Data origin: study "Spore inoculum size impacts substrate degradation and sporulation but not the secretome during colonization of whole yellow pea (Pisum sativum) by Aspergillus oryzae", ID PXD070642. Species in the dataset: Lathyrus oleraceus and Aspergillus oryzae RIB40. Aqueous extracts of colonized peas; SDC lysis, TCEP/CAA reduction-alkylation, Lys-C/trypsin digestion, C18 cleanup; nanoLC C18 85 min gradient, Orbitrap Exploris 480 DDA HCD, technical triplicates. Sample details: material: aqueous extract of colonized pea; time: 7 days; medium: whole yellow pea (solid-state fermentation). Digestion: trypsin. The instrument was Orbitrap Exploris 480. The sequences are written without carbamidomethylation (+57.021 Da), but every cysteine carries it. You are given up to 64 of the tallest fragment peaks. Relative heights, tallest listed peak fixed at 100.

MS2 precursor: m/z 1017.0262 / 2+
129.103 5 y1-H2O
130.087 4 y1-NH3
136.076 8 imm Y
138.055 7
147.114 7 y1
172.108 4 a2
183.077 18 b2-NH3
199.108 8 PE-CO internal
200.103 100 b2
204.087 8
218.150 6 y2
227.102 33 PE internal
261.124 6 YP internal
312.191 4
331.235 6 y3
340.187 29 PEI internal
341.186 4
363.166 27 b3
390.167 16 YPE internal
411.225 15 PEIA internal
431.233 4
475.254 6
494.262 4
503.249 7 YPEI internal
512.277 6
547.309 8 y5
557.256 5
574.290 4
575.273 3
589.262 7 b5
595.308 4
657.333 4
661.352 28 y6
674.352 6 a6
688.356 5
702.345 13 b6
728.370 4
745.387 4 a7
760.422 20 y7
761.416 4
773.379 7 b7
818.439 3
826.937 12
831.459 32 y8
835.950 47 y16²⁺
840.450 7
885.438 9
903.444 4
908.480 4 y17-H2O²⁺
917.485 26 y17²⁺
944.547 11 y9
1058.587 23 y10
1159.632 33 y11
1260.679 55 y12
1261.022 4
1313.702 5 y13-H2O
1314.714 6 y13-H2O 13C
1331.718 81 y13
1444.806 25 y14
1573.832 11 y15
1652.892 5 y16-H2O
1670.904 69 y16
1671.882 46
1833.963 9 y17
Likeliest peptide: AQYPEIATTNLAVNSELAK
Confidence in the match: secure, 99%
Modified residues: none
Formula: C89H145N23O31
Theoretical neutral mass: 2032.0477 Da
Precursor mass error: -4.8 ppm
Backbone bonds with an ion: 16 of 18
Protein match: DNA, SC102 (AO090102000327, Q2UAM5)
Protein positions: 462-480
Species: Aspergillus oryzae
Neutral mass: 2032.038 Da
Order taken from the database: A1-Q2, S15-E16